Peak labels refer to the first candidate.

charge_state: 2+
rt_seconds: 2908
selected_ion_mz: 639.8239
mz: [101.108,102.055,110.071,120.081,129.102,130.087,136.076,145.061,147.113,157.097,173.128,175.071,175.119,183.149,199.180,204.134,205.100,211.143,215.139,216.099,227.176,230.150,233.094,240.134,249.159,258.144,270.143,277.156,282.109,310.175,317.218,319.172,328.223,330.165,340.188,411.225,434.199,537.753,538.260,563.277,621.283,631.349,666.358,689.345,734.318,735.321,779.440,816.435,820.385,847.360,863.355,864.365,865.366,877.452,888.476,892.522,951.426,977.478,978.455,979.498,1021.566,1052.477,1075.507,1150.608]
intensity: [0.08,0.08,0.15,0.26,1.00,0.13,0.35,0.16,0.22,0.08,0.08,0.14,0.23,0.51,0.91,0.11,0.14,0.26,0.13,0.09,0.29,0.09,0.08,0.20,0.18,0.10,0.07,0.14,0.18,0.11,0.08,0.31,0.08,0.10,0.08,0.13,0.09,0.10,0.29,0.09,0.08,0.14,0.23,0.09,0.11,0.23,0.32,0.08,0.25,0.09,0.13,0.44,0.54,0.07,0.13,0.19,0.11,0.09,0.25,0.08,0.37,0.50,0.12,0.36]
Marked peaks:
147.11,y1 +K
204.13,y2 +G
317.22,y3 +L
689.35,y6 +NEE
820.39,y7 +M
951.43,y8 +M
1052.48,y9 +T
227.18,b2 +II
328.22,b3 +T
1075.51,b9
129.10,y1-H2O
130.09,y1-NH3
199.18,a2
101.11,immonium K
102.06,immonium E
Likeliest peptide: IITMMNEELGK (99%)
Molecular formula: C54H95N13O18S2
Monoisotopic mass: 1277.6359 Da
Error: -2.1 ppm
Explained intensity: 31%
Backbone bonds with an ion: 7 of 10
Probably mixed in: KEELLQYLSR (2+), giving y1 175.12, b2 258.14, y5 666.36, y6 779.44, y7 892.52, y8 1021.57, y9 1150.61

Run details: Sample origin: Maribacter sp. MAR_2009_72. Recorded for this sample: strain: MAR_2009_72 (DSM 29384); material: cells; medium: HaHa_100V with 0.3 g/L casamino acids; treatment: galactose; dose: 2 g/L; time: harvest at OD600 0.25. The proteins had been digested by trypsin. Measured on Q Exactive HF (HCD).